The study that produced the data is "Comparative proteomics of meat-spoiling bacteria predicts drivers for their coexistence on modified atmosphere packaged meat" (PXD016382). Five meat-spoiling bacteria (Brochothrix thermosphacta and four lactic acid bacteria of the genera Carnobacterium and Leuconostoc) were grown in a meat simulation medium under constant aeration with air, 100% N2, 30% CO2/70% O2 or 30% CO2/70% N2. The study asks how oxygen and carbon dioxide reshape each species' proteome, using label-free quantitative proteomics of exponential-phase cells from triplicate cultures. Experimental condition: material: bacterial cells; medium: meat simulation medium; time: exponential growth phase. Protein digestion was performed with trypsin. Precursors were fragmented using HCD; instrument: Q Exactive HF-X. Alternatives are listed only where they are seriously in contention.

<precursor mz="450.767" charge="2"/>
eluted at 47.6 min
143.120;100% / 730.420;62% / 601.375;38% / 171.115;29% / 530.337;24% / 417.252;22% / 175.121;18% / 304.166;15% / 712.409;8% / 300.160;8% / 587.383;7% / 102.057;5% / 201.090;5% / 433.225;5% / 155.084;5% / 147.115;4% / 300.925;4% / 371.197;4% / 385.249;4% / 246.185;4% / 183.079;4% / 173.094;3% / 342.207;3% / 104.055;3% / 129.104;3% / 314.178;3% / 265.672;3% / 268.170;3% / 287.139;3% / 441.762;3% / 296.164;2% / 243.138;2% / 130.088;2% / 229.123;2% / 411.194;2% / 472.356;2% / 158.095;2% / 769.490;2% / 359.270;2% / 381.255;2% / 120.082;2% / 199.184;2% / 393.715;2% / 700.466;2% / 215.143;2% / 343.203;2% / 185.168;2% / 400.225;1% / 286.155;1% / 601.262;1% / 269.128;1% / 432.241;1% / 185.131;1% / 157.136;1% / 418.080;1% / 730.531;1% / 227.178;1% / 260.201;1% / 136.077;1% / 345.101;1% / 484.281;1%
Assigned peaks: 175.12 is y1 +R, 304.17 is y2 +E, 417.25 is y3 +I, 530.34 is y4 +L, 265.67 is y4++, 601.38 is y5 +A, 730.42 is y6 +E, 171.12 is b2 +GI, 300.16 is b3 +E, 371.20 is b4 +A, 484.28 is b5 +L, 158.10 is y1-NH3, 286.16 is y2-H2O, 287.14 is y2-NH3, 400.23 is y3-NH3, 712.41 is y6-H2O, 143.12 is a2, 343.20 is a4, 441.76 is parent-H2O++, 157.14 is int AL-CO, 173.09 is int EA-CO, 183.08 is int EA-H2O, 185.13 is int AL, 199.18 is int LI-CO, 201.09 is int EA, 215.14 is int IE-CO, 227.18 is int LI, 243.14 is int IE, 296.16 is int IEA-H2O, 314.18 is int IEA, 102.06 is immonium E
First choice: GIEALIER [0.99]
Modified residues: none
Chemical formula: C39H69N11O13
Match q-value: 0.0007
Order taken from the database: G1-I2